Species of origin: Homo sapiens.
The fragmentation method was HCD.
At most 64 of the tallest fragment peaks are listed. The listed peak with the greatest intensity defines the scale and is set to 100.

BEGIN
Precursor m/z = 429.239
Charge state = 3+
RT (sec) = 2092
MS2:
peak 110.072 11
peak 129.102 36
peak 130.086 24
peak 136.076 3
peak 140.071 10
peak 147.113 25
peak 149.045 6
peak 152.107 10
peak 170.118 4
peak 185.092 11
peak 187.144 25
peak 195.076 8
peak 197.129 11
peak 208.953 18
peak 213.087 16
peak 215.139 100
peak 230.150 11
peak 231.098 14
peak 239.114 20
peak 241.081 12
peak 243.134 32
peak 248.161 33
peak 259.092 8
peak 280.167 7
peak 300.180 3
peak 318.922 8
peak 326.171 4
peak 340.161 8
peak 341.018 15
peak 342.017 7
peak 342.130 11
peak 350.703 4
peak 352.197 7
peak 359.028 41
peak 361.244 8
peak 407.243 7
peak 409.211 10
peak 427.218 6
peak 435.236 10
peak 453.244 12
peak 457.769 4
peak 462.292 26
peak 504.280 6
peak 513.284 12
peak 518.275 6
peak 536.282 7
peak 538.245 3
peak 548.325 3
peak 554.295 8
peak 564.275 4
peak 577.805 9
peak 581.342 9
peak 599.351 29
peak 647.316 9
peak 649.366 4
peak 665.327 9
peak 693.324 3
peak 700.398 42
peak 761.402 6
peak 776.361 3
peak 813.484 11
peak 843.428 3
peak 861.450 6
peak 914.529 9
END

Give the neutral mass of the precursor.
By the relation M = (m/z − 1.00728) × 3, M is 1284.695 Da.

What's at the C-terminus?
It is lysine (K).

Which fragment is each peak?
y1 147.113, y2 248.161, y3 361.244, y4 462.292, y5 599.351, y5²⁺ 300.180, y6 700.398, y6²⁺ 350.703, y7 813.484, y7²⁺ 407.243, y8 914.529, y8²⁺ 457.769, b2 243.134, y1-H2O 129.102, y1-NH3 130.086, y2-H2O 230.150, y5-H2O 581.342, y9-H2O²⁺ 513.284, y10-H2O²⁺ 577.805, a2 215.139, internal ET-H2O 213.087, internal ET 231.098, internal TH 239.114, internal EE-H2O 241.081, internal EE 259.092, internal THT 340.161, internal LTH 352.197, internal TLTH 453.244, imm(H) 110.072

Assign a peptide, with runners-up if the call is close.
1. LEETLTHTITK	very strong, 99%

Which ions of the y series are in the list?
y1, y2, y3, y4, y5, y6, y7 and y8.

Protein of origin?
Kininogen-1 (KNG1, P01042), residues 278 to 288.